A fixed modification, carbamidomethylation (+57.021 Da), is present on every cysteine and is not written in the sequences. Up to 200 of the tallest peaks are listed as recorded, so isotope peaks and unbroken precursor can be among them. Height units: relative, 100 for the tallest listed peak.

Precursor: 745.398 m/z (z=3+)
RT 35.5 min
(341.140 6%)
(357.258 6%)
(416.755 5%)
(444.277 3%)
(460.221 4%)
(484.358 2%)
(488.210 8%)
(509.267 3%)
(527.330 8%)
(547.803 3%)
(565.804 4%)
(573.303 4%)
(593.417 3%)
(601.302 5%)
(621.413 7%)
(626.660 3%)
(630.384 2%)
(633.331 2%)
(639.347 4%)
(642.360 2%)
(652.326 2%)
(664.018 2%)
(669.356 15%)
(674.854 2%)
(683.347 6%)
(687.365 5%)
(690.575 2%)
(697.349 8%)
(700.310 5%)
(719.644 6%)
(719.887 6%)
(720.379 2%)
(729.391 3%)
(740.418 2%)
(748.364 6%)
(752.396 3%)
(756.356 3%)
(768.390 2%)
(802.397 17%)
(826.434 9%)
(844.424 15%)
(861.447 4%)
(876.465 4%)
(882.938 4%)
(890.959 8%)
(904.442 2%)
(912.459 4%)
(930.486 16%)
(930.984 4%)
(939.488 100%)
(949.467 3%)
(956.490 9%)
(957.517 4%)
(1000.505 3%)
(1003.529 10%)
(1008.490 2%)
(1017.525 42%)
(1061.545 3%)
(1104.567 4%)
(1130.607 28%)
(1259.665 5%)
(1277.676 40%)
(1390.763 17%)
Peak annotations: y4 = 444.277; y6 +EN = 687.365; y7 +D = 802.397; y8 +K = 930.486; y9 +S = 1017.525; y9++ = 509.267; y10 +L = 1130.607; y10++ = 565.804; y11 +F = 1277.676; y11++ = 639.347; y12 +L = 1390.763; y14++ +NF = 826.434; y15++ +E = 890.959; y16++ +P = 939.488; y16+++ = 626.660; y17++ +K = 1003.529; b6 = 697.349; b7 +F = 844.424; b8 +L = 957.517; b9 +F = 1104.567; y6-H2O = 669.356; y9-NH3 = 1000.505; y11-H2O = 1259.665; internal PENFL = 601.302; internal PENFLF = 748.364
Suggested sequence: DLKPENFLFLSKDENSPLK
Est. probability: 99%
Not ruled out: none found
Modifications: none
Theoretical neutral mass: 2233.1630 Da
Matched intensity: 72%
Bonds covered: 13 of 18
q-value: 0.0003

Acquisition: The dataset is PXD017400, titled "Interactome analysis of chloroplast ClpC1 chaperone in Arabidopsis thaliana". Derived from Arabidopsis thaliana. The digestion used trypsin. The mass spectrometer used for acquisition was Q Exactive.